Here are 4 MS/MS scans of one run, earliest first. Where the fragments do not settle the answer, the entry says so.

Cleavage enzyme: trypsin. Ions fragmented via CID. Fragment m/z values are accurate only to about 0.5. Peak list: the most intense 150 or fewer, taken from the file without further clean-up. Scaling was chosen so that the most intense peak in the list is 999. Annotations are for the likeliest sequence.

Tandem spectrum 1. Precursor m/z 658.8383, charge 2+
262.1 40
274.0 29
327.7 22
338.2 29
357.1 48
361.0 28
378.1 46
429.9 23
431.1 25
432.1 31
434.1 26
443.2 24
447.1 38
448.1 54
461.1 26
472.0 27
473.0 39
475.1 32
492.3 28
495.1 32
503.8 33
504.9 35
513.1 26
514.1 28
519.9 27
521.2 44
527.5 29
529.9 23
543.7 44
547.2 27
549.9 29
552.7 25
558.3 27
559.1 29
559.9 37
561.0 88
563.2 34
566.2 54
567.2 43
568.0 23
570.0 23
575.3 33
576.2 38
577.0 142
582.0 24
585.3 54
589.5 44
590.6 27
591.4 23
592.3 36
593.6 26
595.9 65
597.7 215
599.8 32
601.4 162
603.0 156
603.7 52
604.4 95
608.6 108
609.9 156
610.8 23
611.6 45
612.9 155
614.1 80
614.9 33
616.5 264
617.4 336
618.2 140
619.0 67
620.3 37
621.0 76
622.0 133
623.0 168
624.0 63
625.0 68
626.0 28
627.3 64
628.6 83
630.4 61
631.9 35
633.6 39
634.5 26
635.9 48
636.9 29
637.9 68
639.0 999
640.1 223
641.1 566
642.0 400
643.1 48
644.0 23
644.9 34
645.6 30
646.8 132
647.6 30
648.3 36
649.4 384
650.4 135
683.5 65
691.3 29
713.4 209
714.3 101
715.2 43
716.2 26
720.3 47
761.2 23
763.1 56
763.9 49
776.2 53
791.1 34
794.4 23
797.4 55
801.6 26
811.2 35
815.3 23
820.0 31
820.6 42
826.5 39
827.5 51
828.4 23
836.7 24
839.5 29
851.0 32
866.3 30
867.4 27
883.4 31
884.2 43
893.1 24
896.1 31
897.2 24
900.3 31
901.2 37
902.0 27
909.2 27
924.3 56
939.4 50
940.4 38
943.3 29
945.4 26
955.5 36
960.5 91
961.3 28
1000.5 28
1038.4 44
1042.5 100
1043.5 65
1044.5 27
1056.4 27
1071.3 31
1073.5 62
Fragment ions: y5 616.5, y6 +P 713.4, y7 +L 826.5, y8 +E 955.5, b5-H2O 585.3, y9 or b9 1042.5, precursor-H2O^2 649.4, y6 isotope 714.3
Candidate sequences: {"LC(cam)SELPENVVR with an M+1 precursor": 0.55}

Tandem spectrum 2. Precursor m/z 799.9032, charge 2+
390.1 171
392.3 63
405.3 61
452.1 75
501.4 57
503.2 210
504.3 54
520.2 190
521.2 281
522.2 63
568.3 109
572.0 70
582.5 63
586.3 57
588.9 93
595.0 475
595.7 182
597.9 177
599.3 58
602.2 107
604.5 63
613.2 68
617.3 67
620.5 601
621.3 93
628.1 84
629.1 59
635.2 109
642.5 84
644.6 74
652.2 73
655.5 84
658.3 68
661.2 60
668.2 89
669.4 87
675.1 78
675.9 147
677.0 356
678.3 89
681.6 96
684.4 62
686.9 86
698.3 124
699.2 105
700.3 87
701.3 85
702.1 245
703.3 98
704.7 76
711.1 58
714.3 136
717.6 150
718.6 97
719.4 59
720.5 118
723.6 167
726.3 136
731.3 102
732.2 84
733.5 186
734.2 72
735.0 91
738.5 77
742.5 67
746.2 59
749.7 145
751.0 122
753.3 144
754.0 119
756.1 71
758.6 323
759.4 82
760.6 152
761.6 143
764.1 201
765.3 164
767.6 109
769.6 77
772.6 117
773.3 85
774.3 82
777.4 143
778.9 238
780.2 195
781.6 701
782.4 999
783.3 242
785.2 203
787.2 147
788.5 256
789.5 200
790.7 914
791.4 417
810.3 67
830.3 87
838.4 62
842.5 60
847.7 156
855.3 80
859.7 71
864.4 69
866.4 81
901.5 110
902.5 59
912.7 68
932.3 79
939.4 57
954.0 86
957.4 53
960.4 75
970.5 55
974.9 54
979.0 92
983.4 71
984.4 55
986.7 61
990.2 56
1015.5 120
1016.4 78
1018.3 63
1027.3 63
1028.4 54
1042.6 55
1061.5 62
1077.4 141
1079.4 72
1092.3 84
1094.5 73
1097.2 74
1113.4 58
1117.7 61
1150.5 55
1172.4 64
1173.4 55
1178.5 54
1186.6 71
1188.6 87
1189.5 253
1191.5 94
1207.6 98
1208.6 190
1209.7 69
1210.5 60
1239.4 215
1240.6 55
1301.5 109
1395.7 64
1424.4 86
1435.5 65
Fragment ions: y3 +SQR 390.1, y4 +I 503.2, y5 +V 602.2, y6 +D 717.6, y7 +A 788.5, y8 +L 901.5, y9 +N 1015.5, y10 +Y 1178.5, b7 810.3, b11 1208.6, b8-NH3 864.4, b11-NH3 1191.5, precursor-H2O^2 790.7, y4 isotope 504.3, y8 isotope 902.5, y9 isotope 1016.4, b11 isotope 1209.7
Candidate sequences: {"FTNGYNLADVISQR with an M+1 precursor": 0.85}

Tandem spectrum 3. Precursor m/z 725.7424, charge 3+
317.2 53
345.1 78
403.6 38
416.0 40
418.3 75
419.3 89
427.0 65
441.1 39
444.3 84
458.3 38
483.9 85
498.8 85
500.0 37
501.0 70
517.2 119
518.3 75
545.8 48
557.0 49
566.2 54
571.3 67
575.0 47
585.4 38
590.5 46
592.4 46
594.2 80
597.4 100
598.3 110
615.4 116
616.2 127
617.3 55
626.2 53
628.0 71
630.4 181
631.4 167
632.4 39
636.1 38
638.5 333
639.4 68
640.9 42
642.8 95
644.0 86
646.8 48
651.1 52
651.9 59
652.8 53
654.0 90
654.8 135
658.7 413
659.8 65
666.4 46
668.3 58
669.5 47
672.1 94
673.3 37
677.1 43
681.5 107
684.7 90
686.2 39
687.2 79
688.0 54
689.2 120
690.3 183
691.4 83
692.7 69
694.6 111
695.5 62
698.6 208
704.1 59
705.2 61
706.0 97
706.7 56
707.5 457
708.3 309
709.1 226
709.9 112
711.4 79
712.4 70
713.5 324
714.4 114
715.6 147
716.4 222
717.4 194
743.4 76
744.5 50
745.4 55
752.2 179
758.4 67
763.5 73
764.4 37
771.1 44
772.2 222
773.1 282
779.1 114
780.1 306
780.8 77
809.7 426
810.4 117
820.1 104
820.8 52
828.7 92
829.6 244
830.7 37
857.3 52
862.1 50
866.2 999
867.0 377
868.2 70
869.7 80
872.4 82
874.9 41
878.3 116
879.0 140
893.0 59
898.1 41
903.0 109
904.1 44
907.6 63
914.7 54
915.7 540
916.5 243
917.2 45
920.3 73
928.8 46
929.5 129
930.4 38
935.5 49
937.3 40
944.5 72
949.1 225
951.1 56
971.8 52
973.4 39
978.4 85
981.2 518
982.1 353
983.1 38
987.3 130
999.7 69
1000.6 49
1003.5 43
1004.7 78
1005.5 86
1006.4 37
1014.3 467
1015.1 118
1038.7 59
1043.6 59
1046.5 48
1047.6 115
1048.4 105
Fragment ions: y11^2 638.5, y14^2 +DNL 809.7, y15^2 +L 866.2, y16^2 +V 915.7, y17^2 +M 981.2, b3 +VNM 345.1, b4 +V 444.3, b9^2 498.8
Candidate sequences: {"VNMVLDNLPLVVPVQRPDR with an M+1 precursor": 0.99}

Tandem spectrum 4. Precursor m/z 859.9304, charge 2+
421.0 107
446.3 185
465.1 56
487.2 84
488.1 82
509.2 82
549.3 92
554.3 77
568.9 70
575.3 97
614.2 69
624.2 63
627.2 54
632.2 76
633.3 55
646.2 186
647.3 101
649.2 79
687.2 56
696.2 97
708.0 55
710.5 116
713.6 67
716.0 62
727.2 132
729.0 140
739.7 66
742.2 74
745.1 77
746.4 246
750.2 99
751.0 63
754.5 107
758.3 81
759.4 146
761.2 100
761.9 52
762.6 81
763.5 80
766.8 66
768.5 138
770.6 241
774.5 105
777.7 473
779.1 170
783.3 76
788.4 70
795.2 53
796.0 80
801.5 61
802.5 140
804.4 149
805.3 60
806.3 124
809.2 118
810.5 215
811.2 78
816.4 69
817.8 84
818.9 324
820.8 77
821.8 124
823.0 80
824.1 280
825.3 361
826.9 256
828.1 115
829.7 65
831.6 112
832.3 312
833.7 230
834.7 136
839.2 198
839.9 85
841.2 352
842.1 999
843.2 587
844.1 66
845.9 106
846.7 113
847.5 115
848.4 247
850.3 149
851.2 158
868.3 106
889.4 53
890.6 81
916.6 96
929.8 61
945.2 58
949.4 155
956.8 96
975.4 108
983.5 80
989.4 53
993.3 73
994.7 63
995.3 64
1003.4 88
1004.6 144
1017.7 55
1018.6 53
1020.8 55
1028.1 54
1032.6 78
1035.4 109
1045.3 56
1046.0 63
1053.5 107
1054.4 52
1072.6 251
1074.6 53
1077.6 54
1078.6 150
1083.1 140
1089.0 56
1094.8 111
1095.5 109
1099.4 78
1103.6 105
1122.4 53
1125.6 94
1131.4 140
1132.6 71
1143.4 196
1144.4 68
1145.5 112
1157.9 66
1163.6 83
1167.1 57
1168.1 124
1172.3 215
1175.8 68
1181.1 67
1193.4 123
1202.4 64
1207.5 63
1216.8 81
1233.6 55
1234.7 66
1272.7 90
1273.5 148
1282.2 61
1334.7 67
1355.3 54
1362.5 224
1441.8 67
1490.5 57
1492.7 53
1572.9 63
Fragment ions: y3 +WIK 446.3, y4 +E 575.3, y5 +A 646.2, y6 +L 759.4, y8 +DE 1003.4, y10 +TE 1233.6, y11 +E 1362.5, y12^2 +E 746.4, b9 1072.6, b10 +A 1143.4, b11 +E 1272.7, y6-NH3 742.2, a6 687.2, precursor-H2O^2 850.3, y5 isotope 647.3, b10 isotope 1144.4
Candidate sequences: {"LLEETEDELAEWIK with an M+1 precursor": 0.90}